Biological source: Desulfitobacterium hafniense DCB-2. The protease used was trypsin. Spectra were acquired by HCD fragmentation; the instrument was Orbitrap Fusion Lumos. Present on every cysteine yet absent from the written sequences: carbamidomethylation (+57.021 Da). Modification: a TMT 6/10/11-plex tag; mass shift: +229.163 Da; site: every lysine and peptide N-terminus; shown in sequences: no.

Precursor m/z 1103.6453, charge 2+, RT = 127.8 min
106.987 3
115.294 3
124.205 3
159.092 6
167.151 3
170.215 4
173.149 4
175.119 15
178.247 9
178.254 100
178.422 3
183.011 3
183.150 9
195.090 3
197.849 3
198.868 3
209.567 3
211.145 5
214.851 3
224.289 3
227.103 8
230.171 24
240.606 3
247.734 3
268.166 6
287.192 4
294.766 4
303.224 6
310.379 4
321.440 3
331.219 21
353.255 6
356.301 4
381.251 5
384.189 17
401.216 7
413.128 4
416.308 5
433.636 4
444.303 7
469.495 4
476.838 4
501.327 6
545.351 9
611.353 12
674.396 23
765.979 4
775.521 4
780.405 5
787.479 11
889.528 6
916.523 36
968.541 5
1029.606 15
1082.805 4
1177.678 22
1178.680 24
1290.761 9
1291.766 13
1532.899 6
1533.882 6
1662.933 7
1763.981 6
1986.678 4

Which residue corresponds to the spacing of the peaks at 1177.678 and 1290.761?
Subtraction gives 113.083, which matches the residue mass of leucine or isoleucine (L/I) (113.084).

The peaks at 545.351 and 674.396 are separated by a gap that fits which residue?
A gap of 129.045 fits glutamate (E), residue mass 129.043.

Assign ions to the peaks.
175.119	y1
401.216	y3
611.353	y5
1177.678	y10
1290.761	y11
1532.899	y13
331.219	b1
444.303	b2
545.351	b3
674.396	b4
787.479	b5
916.523	b6
1029.606	b7
384.189	y3-NH3
780.405	y6-NH3
303.224	a1
416.308	a2
268.166	int. PLG
381.251	int. LPLG
159.092	Imm-W
230.171	intact tag
1178.680	y10 13C
1291.766	y11 13C

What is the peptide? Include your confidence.
TLTELELPLGLWPLPER
Match probability: 99%